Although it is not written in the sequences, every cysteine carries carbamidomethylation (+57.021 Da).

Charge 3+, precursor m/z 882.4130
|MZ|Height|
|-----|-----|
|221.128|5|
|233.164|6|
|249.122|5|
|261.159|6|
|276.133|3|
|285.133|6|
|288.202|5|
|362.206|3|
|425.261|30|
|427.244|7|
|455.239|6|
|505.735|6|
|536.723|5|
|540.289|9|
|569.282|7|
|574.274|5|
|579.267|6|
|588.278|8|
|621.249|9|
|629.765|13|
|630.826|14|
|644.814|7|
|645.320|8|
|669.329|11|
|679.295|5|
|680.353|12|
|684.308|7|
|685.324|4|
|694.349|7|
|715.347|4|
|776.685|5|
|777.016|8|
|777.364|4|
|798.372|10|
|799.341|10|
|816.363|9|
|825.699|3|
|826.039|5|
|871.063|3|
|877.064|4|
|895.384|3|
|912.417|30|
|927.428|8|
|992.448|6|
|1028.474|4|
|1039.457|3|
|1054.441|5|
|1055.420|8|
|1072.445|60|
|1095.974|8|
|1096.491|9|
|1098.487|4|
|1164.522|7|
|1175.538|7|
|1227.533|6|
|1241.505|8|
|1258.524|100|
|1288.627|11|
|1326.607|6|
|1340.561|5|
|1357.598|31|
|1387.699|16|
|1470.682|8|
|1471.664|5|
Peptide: GIFHNDDKTFLVWCNEEDHLR - 0.99
Modified residues: only the fixed ones
Calculated monoisotopic mass: 2644.2129 Da
Precursor error: +1.6 ppm
Explained intensity: 83%
Cleavages seen: 17 of 20
Stretches of unproven order: G1-F3, L20-R21
Identified fragments: 288.202 y2 +LR | 425.261 y3 +H | 540.289 y4 +D | 669.329 y5 +E | 798.372 y6 +E | 912.417 y7 +N | 1072.445 y8 +C | 536.723 y8^2 | 1258.524 y9 +W | 629.765 y9^2 | 1357.598 y10 +V | 679.295 y10^2 | 1470.682 y11 +L | 1164.522 y18^2 | 776.685 y18^3 | 455.239 b4 | 569.282 b5 +N | 684.308 b6 +D | 799.341 b7 +D | 927.428 b8 +K | 1028.474 b9 +T | 1175.538 b10 +F | 588.278 b10^2 | 1288.627 b11 +L | 644.814 b11^2 | 1387.699 b12 +V | 694.349 b12^2 | 895.384 y7-NH3 | 1054.441 y8-H2O | 1055.420 y8-NH3 | 1241.505 y9-NH3 | 621.249 y9-NH3^2 | 1340.561 y10-NH3 | 505.735 b9-H2O^2 | 579.267 b10-H2O^2 | 1227.533 b20-NH3^2 | 427.244 a4 | 221.128 int TF-CO | 233.164 int IF-CO | 249.122 int TF | 261.159 int IF | 285.133 int FH | 362.206 int TFL | 645.320 b11^2 M+1 | 777.016 y18^3 M+1

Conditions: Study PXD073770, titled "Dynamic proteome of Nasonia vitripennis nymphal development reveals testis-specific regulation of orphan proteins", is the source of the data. organism=Nasonia vitripennis. The protease here was trypsin. The instrument was Q Exactive HF.